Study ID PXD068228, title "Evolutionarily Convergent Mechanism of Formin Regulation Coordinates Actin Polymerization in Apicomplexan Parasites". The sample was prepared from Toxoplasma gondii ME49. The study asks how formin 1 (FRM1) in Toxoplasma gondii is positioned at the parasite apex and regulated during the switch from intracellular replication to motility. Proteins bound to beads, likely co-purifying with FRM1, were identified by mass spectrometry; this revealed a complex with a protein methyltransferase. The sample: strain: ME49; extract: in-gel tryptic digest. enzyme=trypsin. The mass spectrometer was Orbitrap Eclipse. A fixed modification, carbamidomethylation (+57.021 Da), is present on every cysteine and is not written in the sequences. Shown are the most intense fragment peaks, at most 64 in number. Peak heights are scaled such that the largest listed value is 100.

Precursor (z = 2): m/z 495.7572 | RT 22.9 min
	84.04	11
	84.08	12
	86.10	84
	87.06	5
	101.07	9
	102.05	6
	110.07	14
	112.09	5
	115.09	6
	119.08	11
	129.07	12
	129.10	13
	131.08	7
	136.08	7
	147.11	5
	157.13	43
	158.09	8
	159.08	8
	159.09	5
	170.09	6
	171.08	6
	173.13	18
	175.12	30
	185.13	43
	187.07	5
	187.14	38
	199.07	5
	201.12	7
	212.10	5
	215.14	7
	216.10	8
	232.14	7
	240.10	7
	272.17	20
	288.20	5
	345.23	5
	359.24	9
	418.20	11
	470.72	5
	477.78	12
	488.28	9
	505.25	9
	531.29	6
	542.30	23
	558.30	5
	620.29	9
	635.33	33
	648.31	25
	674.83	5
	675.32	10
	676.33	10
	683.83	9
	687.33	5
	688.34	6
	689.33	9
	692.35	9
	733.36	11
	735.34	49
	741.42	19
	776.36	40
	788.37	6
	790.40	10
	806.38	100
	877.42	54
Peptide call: LAASCEALR (very strong, 99%)
Elemental formula: C40H71N13O14S | Monoisotopic mass: 989.4964 Da | Precursor mass error: +3.5 ppm | Intensity explained: 50% | Backbone bonds with an ion: 8 of 8 | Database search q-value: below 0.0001 | Protein: Uncharacterized protein (TGME49_286230, S8GGR3) | Taxon: Toxoplasma gondii
Interpreted peaks:
| m/z | ion |
|---|---|
| 84.04 | immonium E-H2O |
| 86.10 | immonium L/I |
| 102.05 | immonium E |
| 112.09 | immonium R-NH3 |
| 131.08 | internal AS-CO |
| 157.13 | a2+ |
| 158.09 | y1-NH3+ |
| 159.08 | internal AS |
| 175.12 | y1+ |
| 185.13 | b2+ |
| 288.20 | y2+ |
| 359.24 | y3+ |
| 488.28 | y4+ |
| 648.31 | y5+ |
| 735.34 | y6+ |
| 788.37 | y7-H2O+ |
| 806.38 | y7+ |
| 877.42 | y8+ |